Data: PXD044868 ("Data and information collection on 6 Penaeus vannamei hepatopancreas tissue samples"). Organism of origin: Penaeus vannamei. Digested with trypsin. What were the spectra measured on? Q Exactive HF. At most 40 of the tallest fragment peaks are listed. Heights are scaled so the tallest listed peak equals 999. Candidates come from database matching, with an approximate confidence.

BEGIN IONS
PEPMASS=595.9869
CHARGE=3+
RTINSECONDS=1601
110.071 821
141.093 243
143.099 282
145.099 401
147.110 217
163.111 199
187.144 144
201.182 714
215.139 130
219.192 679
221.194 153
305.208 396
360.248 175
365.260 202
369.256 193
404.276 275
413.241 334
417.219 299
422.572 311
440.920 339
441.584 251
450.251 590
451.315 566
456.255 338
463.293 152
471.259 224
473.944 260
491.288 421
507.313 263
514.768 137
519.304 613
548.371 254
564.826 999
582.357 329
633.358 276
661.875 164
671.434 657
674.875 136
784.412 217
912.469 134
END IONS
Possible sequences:
1) [+304.2054]-RHEVDSILN[+0.9840]NQR [0.20]
2) [+304.2054]-SEGPENSRSSK[+304.2054] [0.10]
The fragments do not clearly separate these candidates.
What each peak is under the best match: 110.071 Imm-H; 417.219 y3; 471.259 b5^2; 514.768 b6^2